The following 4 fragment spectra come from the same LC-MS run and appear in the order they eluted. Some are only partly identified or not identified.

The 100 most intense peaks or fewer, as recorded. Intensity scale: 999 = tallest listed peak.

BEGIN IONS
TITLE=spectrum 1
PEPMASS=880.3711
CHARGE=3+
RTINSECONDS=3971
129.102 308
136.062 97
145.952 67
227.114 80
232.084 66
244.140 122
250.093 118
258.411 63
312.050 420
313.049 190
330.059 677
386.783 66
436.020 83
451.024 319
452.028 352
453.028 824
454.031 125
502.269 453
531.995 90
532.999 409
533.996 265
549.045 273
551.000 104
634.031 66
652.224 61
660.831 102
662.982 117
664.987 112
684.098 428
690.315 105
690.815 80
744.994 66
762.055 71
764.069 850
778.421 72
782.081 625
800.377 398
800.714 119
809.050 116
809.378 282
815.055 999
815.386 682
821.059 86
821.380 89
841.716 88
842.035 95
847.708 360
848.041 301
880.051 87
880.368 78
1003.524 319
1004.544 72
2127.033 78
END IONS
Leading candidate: SRPTS(ph)EGS(ph)DIESTEPQKQC(cam)SKK (very low) or SRPT(ph)SEGS(ph)DIESTEPQKQC(cam)SKK (very low) or SRPT(ph)S(ph)EGSDIESTEPQKQC(cam)SKK (very low)
Too few site-determining ions to place the modification firmly.
Explained peaks for the first candidate: 502.269: y8(2+), 847.708: precursor-H3PO4(3+), 1003.524: y8, 129.102: y1-H2O, 848.041: precursor-H3PO4(3+) M+1, 244.140: b2, 660.831: y11(2+), 227.114: b2-NH3, 880.368: precursor(3+), 778.421: y6

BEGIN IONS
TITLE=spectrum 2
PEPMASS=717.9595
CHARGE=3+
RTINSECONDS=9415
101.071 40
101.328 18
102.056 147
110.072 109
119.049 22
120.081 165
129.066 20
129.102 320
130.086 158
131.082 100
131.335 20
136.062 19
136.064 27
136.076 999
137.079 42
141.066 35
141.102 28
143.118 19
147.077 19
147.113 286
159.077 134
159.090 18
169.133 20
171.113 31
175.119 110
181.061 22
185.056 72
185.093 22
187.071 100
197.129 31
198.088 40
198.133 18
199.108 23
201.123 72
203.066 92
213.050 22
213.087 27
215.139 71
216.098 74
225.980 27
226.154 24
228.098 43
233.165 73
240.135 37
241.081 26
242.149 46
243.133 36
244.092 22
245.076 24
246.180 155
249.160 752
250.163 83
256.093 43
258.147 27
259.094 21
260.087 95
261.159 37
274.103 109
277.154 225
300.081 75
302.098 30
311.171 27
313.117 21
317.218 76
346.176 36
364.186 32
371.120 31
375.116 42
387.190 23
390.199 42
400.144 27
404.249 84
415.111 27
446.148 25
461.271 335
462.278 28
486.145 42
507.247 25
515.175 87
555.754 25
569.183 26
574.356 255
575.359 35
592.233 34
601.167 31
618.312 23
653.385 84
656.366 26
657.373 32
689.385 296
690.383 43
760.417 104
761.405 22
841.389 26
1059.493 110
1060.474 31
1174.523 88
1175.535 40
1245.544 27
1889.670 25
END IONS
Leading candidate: YLSADSGDADDS(ph)DADLGSAVK (fairly high) or YLSADS(ph)GDADDSDADLGSAVK (very low)
Too few site-determining ions to place the modification firmly.
Explained peaks for the first candidate: 136.076: imm. Y, 249.160: a2, 461.271: y5, 129.102: y1-H2O, 689.385: y7, 147.113: y1, 574.356: y6, 277.154: b2, 130.086: y1-NH3, 246.180: y2, 159.077: int. SA, 1059.493: y11-H3PO4, 274.103: int. SAD, 760.417: y8, 131.082: int. SA-CO, 187.071: int. AD, 260.087: int. DSG, 203.066: int. DS, 1174.523: y12-H3PO4, 404.249: y4, 250.163: a2 M+1, 317.218: y3, 216.098: int. GSA, 185.056: int. DS-H2O, 201.123: int. LS, 690.383: y7 M+1, 256.093: int. SAD-H2O, 137.079: imm. Y M+1, 375.116: int. DSGD, 1175.535: y12-H3PO4 M+1, 198.088: int. GSA-H2O, 346.176: b3-H2O, 575.359: y6 M+1, 141.066: int. SA-H2O, 364.186: b3, 171.113: int. LG, 302.098: int. DAD, 462.278: y5 M+1, 244.092: int. GDA, 143.118: int. LG-CO

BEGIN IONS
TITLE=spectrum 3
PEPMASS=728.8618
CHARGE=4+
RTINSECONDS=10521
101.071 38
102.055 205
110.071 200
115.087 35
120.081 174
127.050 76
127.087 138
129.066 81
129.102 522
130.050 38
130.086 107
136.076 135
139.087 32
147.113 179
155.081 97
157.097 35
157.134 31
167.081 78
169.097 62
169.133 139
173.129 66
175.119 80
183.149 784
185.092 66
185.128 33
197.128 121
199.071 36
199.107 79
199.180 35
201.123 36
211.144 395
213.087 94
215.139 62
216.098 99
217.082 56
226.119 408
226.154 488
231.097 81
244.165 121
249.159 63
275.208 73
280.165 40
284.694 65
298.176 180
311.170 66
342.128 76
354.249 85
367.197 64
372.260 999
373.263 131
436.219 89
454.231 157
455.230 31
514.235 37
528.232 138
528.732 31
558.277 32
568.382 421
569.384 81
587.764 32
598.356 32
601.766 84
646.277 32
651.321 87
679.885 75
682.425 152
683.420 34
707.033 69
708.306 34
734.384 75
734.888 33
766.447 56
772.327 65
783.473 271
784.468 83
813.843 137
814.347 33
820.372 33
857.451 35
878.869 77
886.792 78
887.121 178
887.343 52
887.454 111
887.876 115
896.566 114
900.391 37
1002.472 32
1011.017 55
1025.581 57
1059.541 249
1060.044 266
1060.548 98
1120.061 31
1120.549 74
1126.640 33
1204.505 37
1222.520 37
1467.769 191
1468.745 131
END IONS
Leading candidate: GS(ph)VPLSSSPPATHFPDETEITNPVPKK (low) or GSVPLSSS(ph)PPATHFPDETEITNPVPKK (very low) or GSVPLS(ph)SSPPATHFPDETEITNPVPKK (very low) or GSVPLSS(ph)SPPATHFPDETEITNPVPKK (very low)
Too few site-determining ions to place the modification firmly.
Explained peaks for the first candidate: 372.260: y3, 129.102: y1-H2O, 568.382: y5, 226.119: b3-H3PO4, 783.473: y7, 1060.044: y19(2+) M+1, 1059.541: y19(2+), 102.055: imm. E, 110.071: imm. H, 1467.769: y13, 298.176: int. PLS, 147.113: y1, 120.081: imm. F, 682.425: y6, 373.263: y3 M+1, 896.566: y8, 130.086: y1-NH3, 1060.548: y19(2+) M+2, 651.321: int. PPATHF, 354.249: y3-H2O, 569.384: y5 M+1, 127.050: b2-H3PO4, 342.128: int. PDE, 734.384: y13(2+), 275.208: y2, 311.170: int. NPV, 284.694: y5(2+), 367.197: int. PPAT, 1025.581: y9, 766.447: y7-NH3, 1011.017: y18(2+), 280.165: int. PLS-H2O, 708.306: b7, 1126.640: y10, 820.372: b16-H2O(2+), 734.888: y13(2+) M+1

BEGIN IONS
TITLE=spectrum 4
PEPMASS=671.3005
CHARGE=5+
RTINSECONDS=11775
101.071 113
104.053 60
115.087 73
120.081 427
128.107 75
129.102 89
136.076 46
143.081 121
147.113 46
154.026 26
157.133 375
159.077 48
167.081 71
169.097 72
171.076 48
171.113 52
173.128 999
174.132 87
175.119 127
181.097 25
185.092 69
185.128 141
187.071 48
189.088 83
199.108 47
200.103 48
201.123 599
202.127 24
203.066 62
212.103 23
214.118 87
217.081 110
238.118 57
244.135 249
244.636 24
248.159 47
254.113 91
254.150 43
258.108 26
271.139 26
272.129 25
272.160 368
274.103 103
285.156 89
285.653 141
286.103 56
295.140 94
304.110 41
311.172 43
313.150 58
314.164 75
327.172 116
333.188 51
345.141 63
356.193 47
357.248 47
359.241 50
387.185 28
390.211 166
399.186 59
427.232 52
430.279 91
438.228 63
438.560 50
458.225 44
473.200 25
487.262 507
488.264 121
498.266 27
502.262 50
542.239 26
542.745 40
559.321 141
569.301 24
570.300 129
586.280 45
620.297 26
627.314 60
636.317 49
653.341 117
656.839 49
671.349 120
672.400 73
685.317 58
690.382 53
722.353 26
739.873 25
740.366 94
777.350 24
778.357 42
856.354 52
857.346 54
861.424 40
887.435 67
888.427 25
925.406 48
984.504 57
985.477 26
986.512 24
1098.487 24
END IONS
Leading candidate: TVAIS(ph)DAAQLPHDYC(cam)TTPGGTLFSTT(ph)PGGTR (very low) or TVAISDAAQLPHDYC(cam)TT(ph)PGGTLFSTT(ph)PGGTR (very low) or TVAISDAAQLPHDYC(cam)T(ph)TPGGTLFSTT(ph)PGGTR (very low) or TVAISDAAQLPHDYC(cam)TTPGGT(ph)LFSTT(ph)PGGTR (very low)
Too few site-determining ions to place the modification firmly.
Explained peaks for the first candidate: 173.128: a2, 201.123: b2, 487.262: y5, 120.081: imm. F, 157.133: int. AI-CO, 272.160: b3, 244.135: y5(2+), 390.211: y4, 285.653: y6-H3PO4(2+), 185.128: int. AI, 570.300: y6-H3PO4, 175.119: y1, 488.264: y5 M+1, 143.081: int. AA, 101.071: imm. Q, 174.132: a2 M+1, 189.088: int. ST, 115.087: int. AA-CO, 313.150: int. TPGG, 856.354: y8, 171.113: int. VA, 333.188: y3, 187.071: int. DA, 159.077: int. GT, 200.103: int. AQ, 171.076: int. ST-H2O, 199.108: int. TP, 136.076: imm. Y, 254.150: b3-H2O, 258.108: int. DAA, 271.139: int. AAQ, 181.097: int. TP-H2O, 244.636: y5(2+) M+1, 202.127: b2 M+1, 212.103: int. PGG

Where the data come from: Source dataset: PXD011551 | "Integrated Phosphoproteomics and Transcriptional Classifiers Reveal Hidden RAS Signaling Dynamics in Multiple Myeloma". In terms of species, the sample is from Homo sapiens. Phosphoproteomics of human multiple myeloma cell lines to study RAS-related signaling. Here two lines, MM.1S and AMO-1, are profiled in three biological replicates each, label-free. Recorded for this sample: health: multiple myeloma; strain: AMO-1; extract: phosphopeptide enrichment (Fe3+-IMAC). Enzyme: trypsin. Instrument: Q Exactive Plus, HCD.